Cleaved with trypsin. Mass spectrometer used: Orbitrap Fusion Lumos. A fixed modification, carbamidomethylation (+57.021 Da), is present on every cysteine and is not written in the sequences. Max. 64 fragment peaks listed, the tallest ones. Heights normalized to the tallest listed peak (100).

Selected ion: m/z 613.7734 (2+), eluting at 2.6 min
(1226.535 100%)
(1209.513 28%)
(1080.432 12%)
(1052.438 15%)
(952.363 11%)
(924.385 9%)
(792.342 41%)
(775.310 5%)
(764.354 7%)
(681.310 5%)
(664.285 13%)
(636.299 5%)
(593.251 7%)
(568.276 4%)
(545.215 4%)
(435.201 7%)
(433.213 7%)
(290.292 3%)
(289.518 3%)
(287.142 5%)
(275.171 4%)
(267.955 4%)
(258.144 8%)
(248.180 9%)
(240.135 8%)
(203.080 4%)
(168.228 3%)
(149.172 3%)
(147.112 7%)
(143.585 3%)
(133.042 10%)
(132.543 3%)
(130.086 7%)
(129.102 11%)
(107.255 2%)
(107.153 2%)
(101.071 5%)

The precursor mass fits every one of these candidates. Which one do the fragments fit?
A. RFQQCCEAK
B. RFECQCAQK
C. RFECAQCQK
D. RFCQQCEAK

Candidate C. Matched b and y ions: 2 for A, 6 for B, 9 for C and 2 for D.

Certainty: 0.99
Assigned peaks:
  1226.535 precursor
  792.342 b6
  1052.438 y8-H2O
  664.285 b5
  1080.432 b8
  129.102 y1-H2O
  952.363 b7
  133.042 imm. C(cam)
  258.144 y2-NH3
  435.201 y3
  147.112 y1
  130.086 y1-NH3
  433.213 b3
  593.251 b4
  775.310 b6-NH3
  101.071 imm. Q
  275.171 y2